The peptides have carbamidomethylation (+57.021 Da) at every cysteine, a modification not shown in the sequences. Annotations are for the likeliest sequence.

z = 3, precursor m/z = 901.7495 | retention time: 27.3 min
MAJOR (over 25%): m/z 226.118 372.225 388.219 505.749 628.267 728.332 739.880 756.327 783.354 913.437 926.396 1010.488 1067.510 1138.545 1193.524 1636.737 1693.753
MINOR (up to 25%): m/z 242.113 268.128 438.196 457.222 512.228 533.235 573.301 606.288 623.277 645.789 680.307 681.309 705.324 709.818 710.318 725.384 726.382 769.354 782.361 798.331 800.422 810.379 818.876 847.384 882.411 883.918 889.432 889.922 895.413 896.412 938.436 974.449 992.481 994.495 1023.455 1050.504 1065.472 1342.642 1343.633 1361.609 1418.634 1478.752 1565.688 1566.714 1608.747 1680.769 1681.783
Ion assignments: 226.118 -> int. GPA, 242.113 -> b3, 268.128 -> int. P[+15.9949]GP, 388.219 -> y4, 438.196 -> int. P[+15.9949]GPP[+15.9949]G, 457.222 -> y10 2+, 505.749 -> y11 2+, 512.228 -> b11 2+, 573.301 -> y6, 628.267 -> int. P[+15.9949]GDRGE, 645.789 -> b14 2+, 681.309 -> b15 2+, 709.818 -> b16 2+, 710.318 -> b16 2+ iso1, 728.332 -> a8, 756.327 -> b8, 783.354 -> b17 2+, 818.876 -> b18 2+, 847.384 -> b19 2+, 889.432 -> y20 2+, 896.412 -> y10-NH3, 913.437 -> y10, 926.396 -> b10, 992.481 -> y11-H2O, 1010.488 -> y11, 1023.455 -> b11, 1067.510 -> y12, 1138.545 -> y13, 1193.524 -> b13, 1342.642 -> y15, 1361.609 -> b15, 1418.634 -> b16, 1565.688 -> b17, 1608.747 -> a18, 1636.737 -> b18, 1693.753 -> b19
What it could be:
* GAP[+15.9949]GDRGEP[+15.9949]GPP[+15.9949]GPAGFAGPPGADGQP[+15.9949]GAK	doubtful, 35%
Precursor neutral mass: 2702.227 Da

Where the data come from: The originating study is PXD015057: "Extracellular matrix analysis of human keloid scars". organism=Homo sapiens. Experimental condition: material: dermis (de-epithelialized skin); extract: 4 M guanidine hydrochloride (integral ECM fraction). Proteolysis: trypsin. Data acquired on Q Exactive.